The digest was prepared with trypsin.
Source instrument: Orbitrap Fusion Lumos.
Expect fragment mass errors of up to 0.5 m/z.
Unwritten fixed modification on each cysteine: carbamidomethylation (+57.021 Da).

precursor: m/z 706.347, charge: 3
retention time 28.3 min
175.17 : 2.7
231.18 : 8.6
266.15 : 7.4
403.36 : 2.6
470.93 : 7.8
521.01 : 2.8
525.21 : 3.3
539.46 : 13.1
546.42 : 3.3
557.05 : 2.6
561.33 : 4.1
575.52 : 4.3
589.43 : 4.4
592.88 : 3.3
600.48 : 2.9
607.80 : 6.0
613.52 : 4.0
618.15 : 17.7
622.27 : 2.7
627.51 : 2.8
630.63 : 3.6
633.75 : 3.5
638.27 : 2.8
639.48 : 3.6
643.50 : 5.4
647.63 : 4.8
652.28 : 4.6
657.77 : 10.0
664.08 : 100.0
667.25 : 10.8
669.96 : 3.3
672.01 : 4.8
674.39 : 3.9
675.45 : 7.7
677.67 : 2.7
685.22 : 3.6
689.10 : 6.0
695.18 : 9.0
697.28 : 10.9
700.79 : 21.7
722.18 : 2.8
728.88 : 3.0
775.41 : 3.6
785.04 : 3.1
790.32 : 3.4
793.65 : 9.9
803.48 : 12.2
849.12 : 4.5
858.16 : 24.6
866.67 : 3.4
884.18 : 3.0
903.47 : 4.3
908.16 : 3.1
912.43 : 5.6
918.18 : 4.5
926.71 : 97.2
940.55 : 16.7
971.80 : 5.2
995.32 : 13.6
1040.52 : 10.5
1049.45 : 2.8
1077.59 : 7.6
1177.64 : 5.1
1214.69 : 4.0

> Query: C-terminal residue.
Arginine, symbol R.

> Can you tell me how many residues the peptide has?
Peptide length = 16 residues.

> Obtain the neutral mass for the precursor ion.
2116.019 Da. Working: subtract the proton mass 1.00728 from the m/z, then multiply by 3.

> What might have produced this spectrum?
KHHEEEIHHHKEEIER
Conf.: 99%
Not ruled out: none close

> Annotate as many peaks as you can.
m/z 175.17: y1
m/z 546.42: y4
m/z 675.45: y5
m/z 803.48: y6
m/z 940.55: y7
m/z 1077.59: y8
m/z 539.46: y8++
m/z 1214.69: y9
m/z 607.80: y9++
m/z 728.88: y11++
m/z 793.65: y12++
m/z 858.16: y13++
m/z 926.71: y14++
m/z 618.15: y14+++
m/z 995.32: y15++
m/z 266.15: b2
m/z 403.36: b3
m/z 790.32: b6
m/z 903.47: b7
m/z 1040.52: b8
m/z 521.01: b8++
m/z 1177.64: b9
m/z 589.43: b9++
m/z 657.77: b10++
m/z 664.08: y15+++ or y10++
m/z 700.79: precursor-H2O+++

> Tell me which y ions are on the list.
y1, y4, y5, y6, y7, y8, y9, y11, y12, y13, y14 and y15.